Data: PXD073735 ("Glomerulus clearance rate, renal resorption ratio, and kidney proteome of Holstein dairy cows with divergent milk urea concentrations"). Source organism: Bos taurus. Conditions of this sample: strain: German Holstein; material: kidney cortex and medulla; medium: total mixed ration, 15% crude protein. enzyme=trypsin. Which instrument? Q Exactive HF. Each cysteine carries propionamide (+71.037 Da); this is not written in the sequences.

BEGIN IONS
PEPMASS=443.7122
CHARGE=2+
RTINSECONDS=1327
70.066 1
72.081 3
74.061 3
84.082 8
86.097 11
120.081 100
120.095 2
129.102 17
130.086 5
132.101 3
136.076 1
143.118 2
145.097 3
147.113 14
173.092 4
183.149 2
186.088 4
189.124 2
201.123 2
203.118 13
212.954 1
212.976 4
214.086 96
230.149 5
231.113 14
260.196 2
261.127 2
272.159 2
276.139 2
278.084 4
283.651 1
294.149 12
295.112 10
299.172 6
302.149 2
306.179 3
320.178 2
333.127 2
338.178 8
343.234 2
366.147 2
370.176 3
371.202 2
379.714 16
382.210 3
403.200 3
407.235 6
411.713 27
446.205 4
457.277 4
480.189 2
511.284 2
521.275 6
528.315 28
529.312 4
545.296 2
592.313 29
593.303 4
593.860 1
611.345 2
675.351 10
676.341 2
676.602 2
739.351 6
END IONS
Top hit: FM(ox)ANLM(ox)K 0.99
Mods: oxidation on M2 and oxidation on M6 | Formula: C38H63N9O11S2 | Calculated mass: 885.4088 Da | Precursor mass error: +1.1 ppm | Backbone bonds with an ion: 6 of 6 | Protein match: Retinol dehydrogenase 16 (all-trans) (RDH16, A0A3Q1N166) | Organism: Bos taurus | Order not shown by the fragments: none
Annotated peaks:
| m/z | ion |
|---|---|
| 120.081 | Imm-F |
| 592.313 | y5 |
| 528.315 | y5-64 |
| 411.713 | precursor-64^2 |
| 129.102 | y1-18 |
| 147.113 | y1 |
| 231.113 | b2-64 |
| 294.149 | y2 |
| 86.097 | Imm-L/I |
| 295.112 | b2 |
| 675.351 | y6-64 |
| 84.082 | Imm-K-17 |
| 338.178 | y6-64^2 |
| 739.351 | y6 |
| 521.275 | y4 |
| 299.172 | internal-ANL |
| 407.235 | y3 |
| 130.086 | y1-17 |
| 230.149 | y2-64 |
| 446.205 | internal-M(ox)ANL |
| 457.277 | y4-64 |
| 370.176 | y6^2 |
| 302.149 | b3-64 |
| 343.234 | y3-64 |
| 480.189 | b4 |
| 276.139 | y2-18 |
| 366.147 | b3 |